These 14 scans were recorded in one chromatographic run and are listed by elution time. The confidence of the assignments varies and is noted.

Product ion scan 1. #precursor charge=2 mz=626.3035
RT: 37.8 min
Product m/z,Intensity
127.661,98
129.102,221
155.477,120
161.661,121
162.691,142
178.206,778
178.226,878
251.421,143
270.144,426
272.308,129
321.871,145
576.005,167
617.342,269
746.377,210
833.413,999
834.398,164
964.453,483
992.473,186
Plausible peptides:
1) SSLMSEEAK[+114.0429]R (90%)
Modified residues: a diglycine remnant of ubiquitin on K9
Error: -0.0 ppm
Explained intensity: 42%
Observed mass: 1250.592 Da
Fragment annotation: 617.342 y4, 746.377 y5, 833.413 y6, 964.453 y7, 270.144 b3-H2O

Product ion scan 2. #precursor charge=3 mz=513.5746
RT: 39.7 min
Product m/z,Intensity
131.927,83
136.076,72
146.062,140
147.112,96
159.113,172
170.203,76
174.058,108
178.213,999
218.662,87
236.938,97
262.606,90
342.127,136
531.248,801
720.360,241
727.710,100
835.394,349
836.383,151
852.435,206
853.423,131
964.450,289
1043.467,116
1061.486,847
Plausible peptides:
1) VSGSFPEDSSK[+114.0429]ER (90%)
Modified residues: a diglycine remnant of ubiquitin on K11
Error: +0.7 ppm
Explained intensity: 52%
Observed mass: 1537.702 Da
Fragment annotation: 720.360 y5, 835.394 y6, 964.450 y7, 1061.486 y8, 531.248 y8^2, 1043.467 y8-H2O, 159.113 a2

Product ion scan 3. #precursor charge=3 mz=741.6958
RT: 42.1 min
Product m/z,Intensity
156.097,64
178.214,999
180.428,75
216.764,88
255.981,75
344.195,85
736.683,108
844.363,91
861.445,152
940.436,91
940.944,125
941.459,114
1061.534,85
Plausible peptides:
1) TK[+114.0429]SDSGTAAQTSLDIDKNEK (60%)
Observed mass: 2222.066 Da
Fragment annotation: 861.445 y7, 1061.534 y9, 940.436 y18^2, 344.195 b2, 940.944 y18^2 M+1

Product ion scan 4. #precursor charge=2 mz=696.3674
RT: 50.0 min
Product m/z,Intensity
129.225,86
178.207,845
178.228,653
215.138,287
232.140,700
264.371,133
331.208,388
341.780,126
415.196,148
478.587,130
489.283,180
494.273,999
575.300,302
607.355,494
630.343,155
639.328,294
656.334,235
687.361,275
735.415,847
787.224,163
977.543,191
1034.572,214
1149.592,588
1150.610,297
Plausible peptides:
1) IGDK[+114.0429]EGALTAFR (90%)
Modified residues: a diglycine remnant of ubiquitin on K4
Error: -0.2 ppm
Explained intensity: 32%
Observed mass: 1390.720 Da
Fragment annotation: 494.273 y4, 607.355 y5, 735.415 y7, 687.361 prec-H2O^2, 415.196 internal-GDK[+114.0429]

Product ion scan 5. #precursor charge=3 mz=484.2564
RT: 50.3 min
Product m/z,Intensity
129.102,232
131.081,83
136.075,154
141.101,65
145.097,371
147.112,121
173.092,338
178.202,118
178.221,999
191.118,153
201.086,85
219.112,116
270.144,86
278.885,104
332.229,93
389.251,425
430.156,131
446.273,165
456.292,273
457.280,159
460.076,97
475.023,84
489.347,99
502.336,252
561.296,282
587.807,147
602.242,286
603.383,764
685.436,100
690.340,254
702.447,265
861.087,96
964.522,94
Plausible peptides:
1) TAAENDFVTLK[+114.0429]K (99%)
Modified residues: a diglycine remnant of ubiquitin on K11
Error: +0.7 ppm
Explained intensity: 48%
Observed mass: 1449.747 Da
Fragment annotation: 147.112 y1, 389.251 y2, 502.336 y3, 603.383 y4, 702.447 y5, 173.092 b2, 602.242 b6, 129.102 y1-H2O, 145.097 a2, 201.086 internal-AE, 430.156 internal-AEND, 457.280 internal-TLK[+114.0429]

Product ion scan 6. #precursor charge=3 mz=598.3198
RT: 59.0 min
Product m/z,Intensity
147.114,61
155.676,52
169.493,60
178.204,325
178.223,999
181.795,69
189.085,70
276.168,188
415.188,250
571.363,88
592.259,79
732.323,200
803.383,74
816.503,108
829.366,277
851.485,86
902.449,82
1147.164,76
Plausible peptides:
1) AVVK[+114.0429]EPLLPPEDDTR (90%)
Modified residues: a diglycine remnant of ubiquitin on K4
Error: +0.5 ppm
Explained intensity: 32%
Observed mass: 1791.938 Da
Fragment annotation: 276.168 y2, 732.323 y6, 829.366 y7, 415.188 y7^2, 851.485 b7

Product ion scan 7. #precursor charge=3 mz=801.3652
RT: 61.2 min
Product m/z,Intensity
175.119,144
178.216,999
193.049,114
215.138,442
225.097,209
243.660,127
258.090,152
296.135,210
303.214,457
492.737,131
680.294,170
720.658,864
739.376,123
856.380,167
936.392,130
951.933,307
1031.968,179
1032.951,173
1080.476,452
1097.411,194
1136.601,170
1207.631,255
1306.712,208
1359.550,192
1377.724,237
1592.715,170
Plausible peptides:
1) ELPC[+57.0215]TSLK[+114.0429]SEDATFMC[+57.0215]DKR (90%)
Modified residues: carbamidomethylation on C4, a diglycine remnant of ubiquitin on K8 and carbamidomethylation on C16
Error: +1.1 ppm
Explained intensity: 48%
Observed mass: 2401.074 Da
Fragment annotation: 175.119 y1, 303.214 y2, 856.380 y6, 1359.550 y11, 680.294 y11^2, 951.933 y15^2, 1031.968 y16^2, 1080.476 y17^2, 720.658 y17^3, 215.138 a2

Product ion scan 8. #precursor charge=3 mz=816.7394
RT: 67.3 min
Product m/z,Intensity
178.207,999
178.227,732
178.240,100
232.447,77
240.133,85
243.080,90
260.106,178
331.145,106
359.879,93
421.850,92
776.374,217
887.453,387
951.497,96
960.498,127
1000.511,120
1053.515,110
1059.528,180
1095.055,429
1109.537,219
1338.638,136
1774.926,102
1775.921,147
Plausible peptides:
1) VC[+57.0215]ASEKPPK[+114.0429]DLGYIYFYQR (90%)
Modified residues: carbamidomethylation on C2 and a diglycine remnant of ubiquitin on K9
Error: +0.8 ppm
Explained intensity: 38%
Observed mass: 2447.196 Da
Fragment annotation: 776.374 y5, 1109.537 y8, 887.453 y13^2, 951.497 y14^2, 1059.528 y16^2, 1095.055 y17^2, 260.106 b2, 331.145 b3

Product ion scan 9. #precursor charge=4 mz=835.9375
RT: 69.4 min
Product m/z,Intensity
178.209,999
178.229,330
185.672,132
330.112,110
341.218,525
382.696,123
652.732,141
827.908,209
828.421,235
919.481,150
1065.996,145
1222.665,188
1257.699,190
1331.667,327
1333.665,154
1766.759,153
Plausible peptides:
1) K[+114.0429]AEGKATSTTELPPEYLTSPLSQQSQLPPK (40%)
2) KAEGK[+114.0429]ATSTTELPPEYLTSPLSQQSQLPPK (20%)
Positional isomers that this scan does not fully resolve.
Observed mass: 3339.721 Da
Fragment annotation (first sequence): 341.218 y3, 1222.665 y11, 1331.667 b12, 827.908 b15^2

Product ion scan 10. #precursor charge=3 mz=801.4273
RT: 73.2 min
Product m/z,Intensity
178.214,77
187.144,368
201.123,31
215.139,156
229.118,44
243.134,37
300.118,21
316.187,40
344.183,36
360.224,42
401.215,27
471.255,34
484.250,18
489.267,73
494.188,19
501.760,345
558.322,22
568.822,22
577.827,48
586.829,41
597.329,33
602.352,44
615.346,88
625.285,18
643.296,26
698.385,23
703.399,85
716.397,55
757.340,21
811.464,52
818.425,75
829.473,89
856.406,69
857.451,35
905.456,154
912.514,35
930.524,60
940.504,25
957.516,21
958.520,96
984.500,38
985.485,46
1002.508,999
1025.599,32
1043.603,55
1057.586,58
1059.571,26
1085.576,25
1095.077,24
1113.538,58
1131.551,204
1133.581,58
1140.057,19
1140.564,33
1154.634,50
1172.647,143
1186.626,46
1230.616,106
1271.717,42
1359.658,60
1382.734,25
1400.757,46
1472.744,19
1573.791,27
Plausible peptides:
1) TLTGK[+114.0429]TITLEVEPSDTIENVK (99%)
Modified residues: a diglycine remnant of ubiquitin on K5
Error: +0.5 ppm
Explained intensity: 86%
Observed mass: 2401.260 Da
Fragment annotation: 360.224 y3, 489.267 y4, 602.352 y5, 703.399 y6, 818.425 y7, 905.456 y8, 1002.508 y9, 501.760 y9^2, 1131.551 y10, 1230.616 y11, 1359.658 y12, 1472.744 y13, 1573.791 y14, 215.139 b2, 316.187 b3, 615.346 b5, 716.397 b6, 829.473 b7, 930.524 b8, 1043.603 b9, 1172.647 b10, 586.829 b10^2, 1271.717 b11, 1400.757 b12, 957.516 b17^2, 471.255 y4-H2O, 984.500 y9-H2O, 985.485 y9-NH3, 1113.538 y10-H2O, 1085.576 y19-H2O^2, 597.329 b5-H2O, 698.385 b6-H2O, 811.464 b7-H2O, 912.514 b8-H2O, 1025.599 b9-H2O, 1154.634 b10-H2O, 577.827 b10-H2O^2, 187.144 a2, 201.123 internal-EV-CO, 229.118 internal-EV, 243.134 internal-LE, 300.118 internal-PSD, 344.183 internal-TLE, 401.215 internal-TGK[+114.0429], 558.322 internal-K[+114.0429]TIT, 643.296 internal-PSDTIE

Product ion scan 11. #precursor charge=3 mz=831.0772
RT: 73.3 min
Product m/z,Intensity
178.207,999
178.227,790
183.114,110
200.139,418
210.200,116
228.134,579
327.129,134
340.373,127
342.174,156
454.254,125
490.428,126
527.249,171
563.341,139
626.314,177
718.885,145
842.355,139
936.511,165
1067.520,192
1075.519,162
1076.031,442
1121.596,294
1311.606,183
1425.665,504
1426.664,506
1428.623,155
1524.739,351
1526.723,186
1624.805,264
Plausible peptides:
1) NLNPNDSIVVNSC[+57.0215]QMK[+114.0429]FQLR (90%)
Modified residues: carbamidomethylation on C13 and a diglycine remnant of ubiquitin on K16
Error: -0.4 ppm
Explained intensity: 44%
Observed mass: 2490.210 Da
Fragment annotation: 563.341 y4, 936.511 y6, 1311.606 y9, 1425.665 y10, 1524.739 y11, 1075.519 y17^2, 228.134 b2, 342.174 b3, 200.139 a2, 327.129 internal-PND, 626.314 internal-PNDSIV, 1426.664 y10 M+1

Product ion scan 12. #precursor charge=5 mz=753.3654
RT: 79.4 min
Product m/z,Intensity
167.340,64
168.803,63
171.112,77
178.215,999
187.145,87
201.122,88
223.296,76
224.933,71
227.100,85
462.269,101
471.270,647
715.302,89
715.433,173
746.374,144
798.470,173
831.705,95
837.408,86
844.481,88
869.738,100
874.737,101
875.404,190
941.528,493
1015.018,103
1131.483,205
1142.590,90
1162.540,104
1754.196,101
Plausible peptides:
1) AVAGKEEEDSDPEK[+114.0429]ALRNEYFEAEPEDLVAGIK (55%)
Observed mass: 3761.791 Da
Fragment annotation: 715.433 y7, 844.481 y8, 941.528 y9, 471.270 y9^2, 171.112 b2, 1131.483 b11, 874.737 b22^3, 462.269 y9-H2O^2

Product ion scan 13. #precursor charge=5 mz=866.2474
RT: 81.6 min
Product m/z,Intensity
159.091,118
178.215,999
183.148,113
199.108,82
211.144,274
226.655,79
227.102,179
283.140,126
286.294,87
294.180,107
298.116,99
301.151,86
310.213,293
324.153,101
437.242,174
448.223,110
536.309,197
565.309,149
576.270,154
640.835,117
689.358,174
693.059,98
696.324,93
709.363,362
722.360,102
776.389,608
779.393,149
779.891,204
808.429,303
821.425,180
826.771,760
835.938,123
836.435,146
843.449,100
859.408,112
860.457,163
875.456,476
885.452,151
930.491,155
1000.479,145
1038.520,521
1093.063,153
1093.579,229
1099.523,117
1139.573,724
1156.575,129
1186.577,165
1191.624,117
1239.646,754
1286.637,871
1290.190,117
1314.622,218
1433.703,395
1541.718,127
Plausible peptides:
1) EKEELIEEWQPEPLVPPVPK[+114.0429]DHPALNYNIVSGPPSHK (60%)
Observed mass: 4326.201 Da
Fragment annotation: 565.309 y5, 709.363 y7, 808.429 y8, 1093.063 y19^2, 1239.646 y22^2, 826.771 y22^3, 1000.479 b8, 1314.622 b10, 294.180 internal-VPP, 310.213 internal-PLV, 324.153 internal-PEP, 437.242 internal-PEPL, 536.309 internal-PEPLV, 159.091 W immonium

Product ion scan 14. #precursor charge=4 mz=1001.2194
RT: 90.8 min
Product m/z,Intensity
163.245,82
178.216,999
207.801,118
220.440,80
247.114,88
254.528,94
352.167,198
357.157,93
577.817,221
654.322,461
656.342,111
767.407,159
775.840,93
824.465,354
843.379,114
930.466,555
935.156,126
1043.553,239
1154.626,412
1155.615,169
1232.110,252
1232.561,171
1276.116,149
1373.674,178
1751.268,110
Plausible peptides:
1) GFFIC[+57.0215]DQPYEPVSPYSC[+57.0215]K[+114.0429]EAPC[+57.0215]VLIYIPDGHTK (60%)
Observed mass: 4000.848 Da
Fragment annotation: 654.322 y6, 767.407 y7, 930.466 y8, 1043.553 y9, 352.167 b3, 357.157 internal-PC[+57.0215]V

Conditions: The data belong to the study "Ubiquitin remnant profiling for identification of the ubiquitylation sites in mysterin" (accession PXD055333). Material from Homo sapiens was analysed. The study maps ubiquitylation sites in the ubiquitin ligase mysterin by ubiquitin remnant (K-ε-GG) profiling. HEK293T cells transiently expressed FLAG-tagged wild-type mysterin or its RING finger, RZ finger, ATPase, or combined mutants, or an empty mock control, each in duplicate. HEK293T lysates trypsin-digested; K-ε-GG ubiquitin remnant peptides enriched (PTMScan kit); EASY-nLC 1200 C18 120-min gradient; Orbitrap Fusion Lumos DDA, HCD 30%. Conditions of this sample: strain: HEK293T; material: cells; genotype: mysterin ATPase mutant (K2426A/K2775A) overexpression; extract: K-ε-GG ubiquitin remnant peptide enrichment. Proteolysis: trypsin. MS2 spectra: HCD, acquired on Orbitrap Fusion Lumos.